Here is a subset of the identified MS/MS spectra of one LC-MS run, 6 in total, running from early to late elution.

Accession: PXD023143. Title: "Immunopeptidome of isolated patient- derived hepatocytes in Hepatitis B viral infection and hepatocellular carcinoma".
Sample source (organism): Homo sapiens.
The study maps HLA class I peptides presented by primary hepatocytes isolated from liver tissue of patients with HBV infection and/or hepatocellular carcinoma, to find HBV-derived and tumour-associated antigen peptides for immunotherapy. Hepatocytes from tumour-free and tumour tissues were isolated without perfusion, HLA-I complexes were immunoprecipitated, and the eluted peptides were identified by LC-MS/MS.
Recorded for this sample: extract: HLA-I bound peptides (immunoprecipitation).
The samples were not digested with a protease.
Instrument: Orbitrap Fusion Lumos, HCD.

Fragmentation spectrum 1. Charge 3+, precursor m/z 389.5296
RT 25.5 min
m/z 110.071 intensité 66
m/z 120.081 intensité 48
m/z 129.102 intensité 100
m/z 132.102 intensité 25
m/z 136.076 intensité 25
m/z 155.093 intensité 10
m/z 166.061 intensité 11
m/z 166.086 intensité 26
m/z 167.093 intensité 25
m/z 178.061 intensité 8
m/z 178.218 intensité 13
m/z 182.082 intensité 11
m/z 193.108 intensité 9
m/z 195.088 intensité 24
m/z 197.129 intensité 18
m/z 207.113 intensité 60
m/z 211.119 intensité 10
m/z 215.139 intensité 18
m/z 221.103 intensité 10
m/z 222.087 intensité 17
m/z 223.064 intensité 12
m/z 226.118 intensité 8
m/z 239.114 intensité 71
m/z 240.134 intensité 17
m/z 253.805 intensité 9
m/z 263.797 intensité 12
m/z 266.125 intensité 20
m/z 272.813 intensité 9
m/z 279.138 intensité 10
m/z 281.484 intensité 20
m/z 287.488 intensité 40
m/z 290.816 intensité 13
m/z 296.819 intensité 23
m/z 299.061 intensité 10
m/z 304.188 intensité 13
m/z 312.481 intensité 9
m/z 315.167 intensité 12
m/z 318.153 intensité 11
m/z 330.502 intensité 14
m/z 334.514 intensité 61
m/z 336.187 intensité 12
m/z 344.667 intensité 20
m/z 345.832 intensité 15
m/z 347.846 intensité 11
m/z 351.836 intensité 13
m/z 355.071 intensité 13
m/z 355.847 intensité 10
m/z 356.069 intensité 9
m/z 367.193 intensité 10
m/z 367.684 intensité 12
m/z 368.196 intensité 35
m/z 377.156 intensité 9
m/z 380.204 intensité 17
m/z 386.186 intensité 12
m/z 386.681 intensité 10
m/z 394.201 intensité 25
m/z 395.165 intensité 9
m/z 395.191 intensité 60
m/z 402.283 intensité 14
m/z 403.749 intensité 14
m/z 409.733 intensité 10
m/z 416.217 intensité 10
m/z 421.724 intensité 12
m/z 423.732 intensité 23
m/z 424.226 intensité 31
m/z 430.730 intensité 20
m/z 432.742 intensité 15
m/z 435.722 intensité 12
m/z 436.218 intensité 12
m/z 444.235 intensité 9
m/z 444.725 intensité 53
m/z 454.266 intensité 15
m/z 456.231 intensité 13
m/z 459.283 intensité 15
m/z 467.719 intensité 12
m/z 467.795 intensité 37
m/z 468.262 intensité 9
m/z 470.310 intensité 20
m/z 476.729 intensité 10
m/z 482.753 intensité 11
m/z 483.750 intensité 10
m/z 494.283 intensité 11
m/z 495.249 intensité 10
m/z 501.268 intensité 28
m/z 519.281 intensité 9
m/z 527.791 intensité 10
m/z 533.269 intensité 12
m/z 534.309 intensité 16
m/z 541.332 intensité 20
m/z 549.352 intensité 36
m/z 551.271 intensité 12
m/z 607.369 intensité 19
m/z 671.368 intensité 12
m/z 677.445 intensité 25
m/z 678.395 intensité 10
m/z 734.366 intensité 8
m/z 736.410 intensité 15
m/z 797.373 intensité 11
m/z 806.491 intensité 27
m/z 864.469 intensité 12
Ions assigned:
132.10 → y1
279.14 → y2
534.31 → y4
671.37 → y5
336.19 → y5++
533.27 → y8++
355.85 → y8+++
239.11 → b2
395.19 → b6++
444.73 → b7++
215.14 → y2-CH4SO
470.31 → y4-CH4SO
607.37 → y5-CH4SO
304.19 → y5-CH4SO++
736.41 → y6-CH4SO
864.47 → y7-CH4SO
501.27 → y8-CH4SO++
221.10 → b2-H2O
386.19 → b6-H2O++
386.68 → b6-NH3++
435.72 → b7-H2O++
211.12 → a2
368.20 → precursor-CH4SO+++
377.16 → int HQE-H2O
395.17 → int HQE
551.27 → int QEHR
110.07 → immonium H
Best match: THQEHRVM[Oxidation]L (0.99)
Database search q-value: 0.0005; Stretches of unproven order: Q3-E4

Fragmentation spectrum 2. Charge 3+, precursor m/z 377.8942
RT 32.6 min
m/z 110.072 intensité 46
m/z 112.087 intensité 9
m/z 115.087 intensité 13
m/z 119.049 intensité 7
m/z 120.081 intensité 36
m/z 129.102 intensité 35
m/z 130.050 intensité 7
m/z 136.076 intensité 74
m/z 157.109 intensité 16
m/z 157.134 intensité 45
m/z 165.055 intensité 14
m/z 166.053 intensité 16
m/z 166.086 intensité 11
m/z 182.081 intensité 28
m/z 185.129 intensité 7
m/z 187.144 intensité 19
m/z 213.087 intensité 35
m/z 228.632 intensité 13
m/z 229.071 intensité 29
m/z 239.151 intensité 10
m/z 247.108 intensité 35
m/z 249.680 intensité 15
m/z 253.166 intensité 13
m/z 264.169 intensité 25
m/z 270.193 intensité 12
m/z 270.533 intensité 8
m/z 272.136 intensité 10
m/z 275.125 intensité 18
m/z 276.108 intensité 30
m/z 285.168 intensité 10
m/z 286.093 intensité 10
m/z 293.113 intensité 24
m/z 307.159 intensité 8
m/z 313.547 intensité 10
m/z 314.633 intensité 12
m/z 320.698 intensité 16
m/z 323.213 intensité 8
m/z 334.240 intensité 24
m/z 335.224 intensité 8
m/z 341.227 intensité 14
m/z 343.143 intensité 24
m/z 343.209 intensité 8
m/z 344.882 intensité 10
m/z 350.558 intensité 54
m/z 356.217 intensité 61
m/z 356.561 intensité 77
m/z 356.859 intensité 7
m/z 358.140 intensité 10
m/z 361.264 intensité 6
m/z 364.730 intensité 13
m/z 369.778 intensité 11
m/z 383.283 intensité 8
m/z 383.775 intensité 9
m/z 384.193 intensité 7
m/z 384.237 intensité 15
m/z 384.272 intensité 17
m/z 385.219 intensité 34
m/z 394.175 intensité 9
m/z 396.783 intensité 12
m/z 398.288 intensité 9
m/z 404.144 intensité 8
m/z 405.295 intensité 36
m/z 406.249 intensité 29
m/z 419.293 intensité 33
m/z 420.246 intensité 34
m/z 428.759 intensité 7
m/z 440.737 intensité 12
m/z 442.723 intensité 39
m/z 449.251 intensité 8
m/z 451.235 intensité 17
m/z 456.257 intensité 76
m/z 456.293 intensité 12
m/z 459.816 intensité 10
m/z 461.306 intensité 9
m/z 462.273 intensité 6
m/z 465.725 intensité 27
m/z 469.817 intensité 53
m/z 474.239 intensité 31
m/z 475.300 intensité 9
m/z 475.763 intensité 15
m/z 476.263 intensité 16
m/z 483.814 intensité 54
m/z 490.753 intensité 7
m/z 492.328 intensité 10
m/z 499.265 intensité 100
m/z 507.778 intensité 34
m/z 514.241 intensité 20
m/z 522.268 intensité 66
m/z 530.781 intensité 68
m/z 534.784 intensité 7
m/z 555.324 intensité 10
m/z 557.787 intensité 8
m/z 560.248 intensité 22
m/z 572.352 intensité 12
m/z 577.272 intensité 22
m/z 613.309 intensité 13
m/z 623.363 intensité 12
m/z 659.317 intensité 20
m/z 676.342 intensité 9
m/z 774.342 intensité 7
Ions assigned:
166.05 → y1
270.19 → b2
398.29 → b3
334.24 → b5++
383.78 → b6++
419.29 → b7++
483.81 → b8++
253.17 → b2-NH3
475.30 → b8-NH3++
356.56 → precursor-CH4SO+++
112.09 → immonium R-NH3
Best match: RLKLRVAEM[Oxidation] (0.90)
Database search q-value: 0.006; Stretches of unproven order: R1-L2, L4-R5

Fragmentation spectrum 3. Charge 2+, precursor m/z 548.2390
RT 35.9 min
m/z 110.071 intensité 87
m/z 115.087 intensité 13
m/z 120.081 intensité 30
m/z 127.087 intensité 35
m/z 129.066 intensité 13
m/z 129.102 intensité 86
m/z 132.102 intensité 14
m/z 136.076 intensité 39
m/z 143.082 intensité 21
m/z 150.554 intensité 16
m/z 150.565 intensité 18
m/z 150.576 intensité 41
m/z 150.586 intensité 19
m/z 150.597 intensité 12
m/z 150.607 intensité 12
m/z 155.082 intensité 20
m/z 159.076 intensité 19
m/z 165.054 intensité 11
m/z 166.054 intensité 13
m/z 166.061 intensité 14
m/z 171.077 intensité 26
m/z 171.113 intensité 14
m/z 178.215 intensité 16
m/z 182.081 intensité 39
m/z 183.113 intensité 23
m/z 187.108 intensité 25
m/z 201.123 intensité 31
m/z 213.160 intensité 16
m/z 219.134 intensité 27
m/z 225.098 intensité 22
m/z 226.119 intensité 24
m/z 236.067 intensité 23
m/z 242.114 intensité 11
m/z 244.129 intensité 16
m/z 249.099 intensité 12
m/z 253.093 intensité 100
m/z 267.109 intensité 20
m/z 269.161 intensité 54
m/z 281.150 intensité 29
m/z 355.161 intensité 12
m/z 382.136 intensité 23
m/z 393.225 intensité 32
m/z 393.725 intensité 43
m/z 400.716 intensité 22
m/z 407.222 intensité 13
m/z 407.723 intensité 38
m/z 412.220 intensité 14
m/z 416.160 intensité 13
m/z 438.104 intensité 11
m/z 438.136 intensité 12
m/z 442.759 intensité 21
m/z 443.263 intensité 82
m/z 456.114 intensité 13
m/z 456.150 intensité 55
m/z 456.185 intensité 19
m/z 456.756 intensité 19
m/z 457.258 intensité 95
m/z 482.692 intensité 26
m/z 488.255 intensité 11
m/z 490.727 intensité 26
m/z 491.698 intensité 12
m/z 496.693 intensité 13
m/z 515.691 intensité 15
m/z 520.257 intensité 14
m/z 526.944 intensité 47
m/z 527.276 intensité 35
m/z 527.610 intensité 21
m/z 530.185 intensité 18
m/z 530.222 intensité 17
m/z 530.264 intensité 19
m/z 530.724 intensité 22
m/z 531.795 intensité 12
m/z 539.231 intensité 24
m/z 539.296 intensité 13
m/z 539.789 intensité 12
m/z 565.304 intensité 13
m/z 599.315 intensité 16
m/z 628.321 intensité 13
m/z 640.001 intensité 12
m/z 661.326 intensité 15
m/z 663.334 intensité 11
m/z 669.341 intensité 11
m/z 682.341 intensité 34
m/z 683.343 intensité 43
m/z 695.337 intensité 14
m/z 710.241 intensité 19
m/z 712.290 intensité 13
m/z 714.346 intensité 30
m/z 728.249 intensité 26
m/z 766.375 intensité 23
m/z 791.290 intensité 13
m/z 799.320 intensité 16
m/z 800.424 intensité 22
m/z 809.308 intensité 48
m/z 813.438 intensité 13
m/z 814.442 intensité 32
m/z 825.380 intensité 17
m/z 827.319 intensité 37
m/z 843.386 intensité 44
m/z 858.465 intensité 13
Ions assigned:
132.10 → y1
269.16 → y2
599.32 → y6
714.35 → y7
843.39 → y8
490.73 → y9++
253.09 → b2
382.14 → b3
728.25 → b7
827.32 → b8
482.69 → b9++
825.38 → y8-H2O
710.24 → b7-H2O
809.31 → b8-H2O
225.10 → a2
799.32 → a8
539.23 → precursor-H2O++
226.12 → int GSV-H2O
244.13 → int GSV
110.07 → immonium H
Best match: DHEDSGSVHL (0.99)
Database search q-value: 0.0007; Stretches of unproven order: S5-S7

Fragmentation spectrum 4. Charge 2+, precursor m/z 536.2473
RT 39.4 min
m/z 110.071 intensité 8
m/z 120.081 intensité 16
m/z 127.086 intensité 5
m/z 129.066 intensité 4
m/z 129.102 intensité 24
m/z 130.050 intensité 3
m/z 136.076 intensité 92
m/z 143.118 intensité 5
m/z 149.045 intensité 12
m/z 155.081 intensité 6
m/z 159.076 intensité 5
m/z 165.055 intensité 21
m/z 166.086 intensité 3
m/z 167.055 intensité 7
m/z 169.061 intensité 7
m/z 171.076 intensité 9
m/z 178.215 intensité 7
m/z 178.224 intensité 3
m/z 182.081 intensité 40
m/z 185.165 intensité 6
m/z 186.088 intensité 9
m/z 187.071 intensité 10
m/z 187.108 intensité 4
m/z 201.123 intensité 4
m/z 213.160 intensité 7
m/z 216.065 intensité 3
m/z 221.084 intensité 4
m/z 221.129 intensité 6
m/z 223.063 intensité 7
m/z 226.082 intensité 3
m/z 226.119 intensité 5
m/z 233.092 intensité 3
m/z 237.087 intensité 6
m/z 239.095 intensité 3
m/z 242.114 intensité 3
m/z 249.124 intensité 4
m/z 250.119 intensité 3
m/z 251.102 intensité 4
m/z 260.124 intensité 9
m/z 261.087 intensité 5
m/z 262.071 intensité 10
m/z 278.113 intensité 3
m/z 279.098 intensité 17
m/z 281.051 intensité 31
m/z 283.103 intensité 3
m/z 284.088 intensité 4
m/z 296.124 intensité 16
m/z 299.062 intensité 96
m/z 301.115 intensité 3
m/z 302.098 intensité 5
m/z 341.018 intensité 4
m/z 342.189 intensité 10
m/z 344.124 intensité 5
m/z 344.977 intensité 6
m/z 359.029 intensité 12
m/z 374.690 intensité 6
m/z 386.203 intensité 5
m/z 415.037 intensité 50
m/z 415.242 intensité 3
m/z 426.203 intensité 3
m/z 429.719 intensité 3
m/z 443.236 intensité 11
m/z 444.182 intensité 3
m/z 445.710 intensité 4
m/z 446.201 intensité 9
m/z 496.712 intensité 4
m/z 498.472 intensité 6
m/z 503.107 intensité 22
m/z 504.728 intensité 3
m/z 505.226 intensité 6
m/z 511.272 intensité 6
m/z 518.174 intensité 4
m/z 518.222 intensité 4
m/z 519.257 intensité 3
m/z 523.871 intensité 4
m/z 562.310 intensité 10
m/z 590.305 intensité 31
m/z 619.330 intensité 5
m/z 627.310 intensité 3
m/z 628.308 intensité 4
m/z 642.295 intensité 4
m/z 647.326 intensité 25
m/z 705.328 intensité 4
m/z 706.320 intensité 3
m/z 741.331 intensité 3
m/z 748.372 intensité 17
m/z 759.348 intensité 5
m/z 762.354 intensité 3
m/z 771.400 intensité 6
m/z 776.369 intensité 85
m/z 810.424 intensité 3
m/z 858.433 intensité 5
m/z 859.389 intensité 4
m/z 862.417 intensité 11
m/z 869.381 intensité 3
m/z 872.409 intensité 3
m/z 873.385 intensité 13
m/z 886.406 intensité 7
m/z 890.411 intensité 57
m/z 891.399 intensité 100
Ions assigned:
182.08 → y1
296.12 → y2
886.41 → y7
186.09 → b2
342.19 → b3
443.24 → b4
590.31 → b5
647.33 → b6
776.37 → b7
890.41 → b8
445.71 → b8++
278.11 → y2-H2O
279.10 → y2-NH3
869.38 → y7-NH3
169.06 → b2-NH3
759.35 → b7-NH3
872.41 → b8-H2O
873.39 → b8-NH3
415.24 → a4
562.31 → a5
619.33 → a6
748.37 → a7
862.42 → a8
283.10 → int GEN-H2O
301.12 → int GEN
120.08 → immonium F
136.08 → immonium Y
Best match: GQRTFGENY (0.99)
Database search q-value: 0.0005; Stretches of unproven order: G1-Q2

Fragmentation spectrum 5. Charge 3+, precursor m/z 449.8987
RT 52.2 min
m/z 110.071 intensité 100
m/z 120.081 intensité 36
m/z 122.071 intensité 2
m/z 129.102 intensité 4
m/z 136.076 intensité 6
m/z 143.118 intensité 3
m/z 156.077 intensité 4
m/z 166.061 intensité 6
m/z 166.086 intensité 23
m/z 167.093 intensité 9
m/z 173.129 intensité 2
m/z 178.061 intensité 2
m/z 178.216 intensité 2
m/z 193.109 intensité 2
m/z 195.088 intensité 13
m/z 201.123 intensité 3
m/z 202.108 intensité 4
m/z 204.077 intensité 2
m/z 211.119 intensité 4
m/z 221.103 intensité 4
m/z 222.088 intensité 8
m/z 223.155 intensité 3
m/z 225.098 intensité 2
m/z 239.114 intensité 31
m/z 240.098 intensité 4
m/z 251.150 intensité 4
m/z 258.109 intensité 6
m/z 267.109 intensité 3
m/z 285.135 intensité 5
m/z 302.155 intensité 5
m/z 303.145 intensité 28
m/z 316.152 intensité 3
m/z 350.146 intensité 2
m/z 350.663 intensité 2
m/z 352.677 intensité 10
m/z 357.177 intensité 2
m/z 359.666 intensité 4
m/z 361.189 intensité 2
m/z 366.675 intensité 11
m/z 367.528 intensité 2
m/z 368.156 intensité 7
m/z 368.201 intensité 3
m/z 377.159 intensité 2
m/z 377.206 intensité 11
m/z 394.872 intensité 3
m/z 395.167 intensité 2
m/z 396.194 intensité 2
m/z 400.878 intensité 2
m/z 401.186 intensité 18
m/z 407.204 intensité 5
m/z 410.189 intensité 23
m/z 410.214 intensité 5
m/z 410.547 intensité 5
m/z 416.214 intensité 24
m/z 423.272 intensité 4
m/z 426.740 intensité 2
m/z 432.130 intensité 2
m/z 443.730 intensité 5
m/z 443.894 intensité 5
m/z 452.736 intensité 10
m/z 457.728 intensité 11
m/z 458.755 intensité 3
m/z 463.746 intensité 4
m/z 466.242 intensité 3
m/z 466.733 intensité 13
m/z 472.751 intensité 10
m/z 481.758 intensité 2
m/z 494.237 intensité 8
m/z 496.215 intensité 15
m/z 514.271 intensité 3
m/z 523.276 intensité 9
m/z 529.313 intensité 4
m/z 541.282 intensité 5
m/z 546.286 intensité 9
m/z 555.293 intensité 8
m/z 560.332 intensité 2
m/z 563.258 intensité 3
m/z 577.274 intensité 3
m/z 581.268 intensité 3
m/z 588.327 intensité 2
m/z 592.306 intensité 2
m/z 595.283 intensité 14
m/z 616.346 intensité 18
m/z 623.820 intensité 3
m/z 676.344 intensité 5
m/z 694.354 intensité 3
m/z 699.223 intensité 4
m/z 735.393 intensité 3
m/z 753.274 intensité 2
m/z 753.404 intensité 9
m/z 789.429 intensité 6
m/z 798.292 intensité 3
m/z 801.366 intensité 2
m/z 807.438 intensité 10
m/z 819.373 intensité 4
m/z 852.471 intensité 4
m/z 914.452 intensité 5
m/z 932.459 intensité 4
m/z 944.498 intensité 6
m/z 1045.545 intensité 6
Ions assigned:
166.09 → y1
303.15 → y2
529.31 → y4
616.35 → y5
753.40 → y6
377.21 → y6++
852.47 → y7
426.74 → y7++
555.29 → y9++
623.82 → y10++
416.21 → y10+++
239.11 → b2
368.16 → b3
496.22 → b4
595.28 → b5
366.68 → b6++
819.37 → b7
410.19 → b7++
932.46 → b8
466.73 → b8++
1045.55 → b9
523.28 → b9++
285.14 → y2-H2O
735.39 → y6-H2O
368.20 → y6-H2O++
546.29 → y9-H2O++
221.10 → b2-H2O
350.15 → b3-H2O
240.10 → b4-NH3++
577.27 → b5-H2O
801.37 → b7-H2O
401.19 → b7-H2O++
914.45 → b8-H2O
457.73 → b8-H2O++
514.27 → b9-H2O++
211.12 → a2
443.89 → precursor-H2O+++
173.13 → int SI-CO
201.12 → int SI
223.16 → int LH-CO
225.10 → int HS
251.15 → int LH
258.11 → int EQ
267.11 → int HE
357.18 → int EQV
377.16 → int HEQ-H2O
395.17 → int HEQ
494.24 → int HEQV
110.07 → immonium H
120.08 → immonium F
Best match: THEQVHSILHF (0.99)
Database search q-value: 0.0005; Stretches of unproven order: none

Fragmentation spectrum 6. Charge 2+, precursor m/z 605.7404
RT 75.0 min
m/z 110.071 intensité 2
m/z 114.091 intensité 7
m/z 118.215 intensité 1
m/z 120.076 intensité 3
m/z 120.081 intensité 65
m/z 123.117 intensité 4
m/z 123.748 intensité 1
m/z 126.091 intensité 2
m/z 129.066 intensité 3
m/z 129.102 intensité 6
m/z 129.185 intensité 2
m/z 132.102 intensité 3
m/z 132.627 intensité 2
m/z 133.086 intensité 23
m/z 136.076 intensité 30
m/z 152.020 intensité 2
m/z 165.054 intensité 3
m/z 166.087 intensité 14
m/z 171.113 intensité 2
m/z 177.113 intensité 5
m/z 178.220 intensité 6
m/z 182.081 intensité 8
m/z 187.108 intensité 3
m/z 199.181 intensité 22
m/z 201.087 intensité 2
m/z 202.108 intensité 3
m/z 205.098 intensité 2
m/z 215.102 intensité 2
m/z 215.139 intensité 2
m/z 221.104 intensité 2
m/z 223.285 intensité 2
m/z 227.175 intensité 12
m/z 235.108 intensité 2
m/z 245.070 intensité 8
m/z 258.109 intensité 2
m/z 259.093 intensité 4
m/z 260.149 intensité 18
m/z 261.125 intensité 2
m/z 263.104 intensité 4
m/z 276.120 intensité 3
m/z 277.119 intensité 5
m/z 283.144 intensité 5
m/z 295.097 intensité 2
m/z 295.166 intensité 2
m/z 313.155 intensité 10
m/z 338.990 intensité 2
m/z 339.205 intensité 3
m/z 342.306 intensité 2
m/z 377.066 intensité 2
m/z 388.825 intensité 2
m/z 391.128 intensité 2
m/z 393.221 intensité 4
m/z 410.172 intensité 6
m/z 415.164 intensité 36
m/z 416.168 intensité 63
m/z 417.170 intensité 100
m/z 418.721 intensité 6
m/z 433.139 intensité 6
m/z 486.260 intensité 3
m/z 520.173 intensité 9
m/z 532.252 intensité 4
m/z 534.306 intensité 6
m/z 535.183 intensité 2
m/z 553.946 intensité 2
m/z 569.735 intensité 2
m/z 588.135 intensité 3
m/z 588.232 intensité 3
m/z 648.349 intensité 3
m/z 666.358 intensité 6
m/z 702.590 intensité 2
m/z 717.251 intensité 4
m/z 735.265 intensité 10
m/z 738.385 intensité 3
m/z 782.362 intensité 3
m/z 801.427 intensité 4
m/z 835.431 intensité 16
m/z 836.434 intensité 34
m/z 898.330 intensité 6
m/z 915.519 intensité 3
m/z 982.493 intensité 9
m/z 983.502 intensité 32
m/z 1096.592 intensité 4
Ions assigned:
166.09 → y1
313.16 → y2
391.13 → b3
520.17 → b4
735.27 → b6
898.33 → b7
717.25 → b6-H2O
120.08 → immonium F
136.08 → immonium Y
Best match: M[Oxidation]QDESQYFF (0.98)
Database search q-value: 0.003; Stretches of unproven order: M1-D3, S5-Q6